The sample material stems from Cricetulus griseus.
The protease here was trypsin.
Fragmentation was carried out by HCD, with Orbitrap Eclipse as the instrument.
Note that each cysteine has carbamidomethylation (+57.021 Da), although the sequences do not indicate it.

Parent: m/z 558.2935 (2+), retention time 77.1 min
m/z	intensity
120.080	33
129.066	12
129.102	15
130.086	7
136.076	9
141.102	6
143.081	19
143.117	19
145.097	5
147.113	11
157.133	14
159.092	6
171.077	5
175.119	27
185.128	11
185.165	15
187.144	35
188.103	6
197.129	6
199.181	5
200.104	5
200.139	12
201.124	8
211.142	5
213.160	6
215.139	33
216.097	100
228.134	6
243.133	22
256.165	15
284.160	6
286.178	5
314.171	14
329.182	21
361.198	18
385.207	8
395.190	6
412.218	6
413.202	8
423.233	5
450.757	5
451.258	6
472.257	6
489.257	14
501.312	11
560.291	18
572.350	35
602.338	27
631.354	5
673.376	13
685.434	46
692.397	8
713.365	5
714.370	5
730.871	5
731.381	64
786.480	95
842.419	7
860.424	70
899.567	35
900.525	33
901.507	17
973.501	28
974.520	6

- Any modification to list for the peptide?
  Nope.

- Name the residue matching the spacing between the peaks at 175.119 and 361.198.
  A residue mass of 186.079, that of tryptophan (W), matches the observed gap of 186.079.

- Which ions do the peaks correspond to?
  {"y1 +R": 175.12, "y2 +W": 361.20, "y3 +Q": 489.26, "y4 +L": 602.34, "y5 +E": 731.38, "y6 +E": 860.42, "y7 +L": 973.50, "b2 +AA": 143.08, "b3 +L": 256.17, "b4 +E": 385.21, "y5-18": 713.37, "y6-18": 842.42, "ALE internal": 314.17, "W immonium": 159.09}

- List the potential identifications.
  AALEELQWR, almost certain
Likely co-fragmented peptide: TNITLANVIR (2+, m/z 557.83): b2 216.10, b3 329.18, y4 501.31, y5 572.35, y6 685.43, y7 786.48, y8 899.57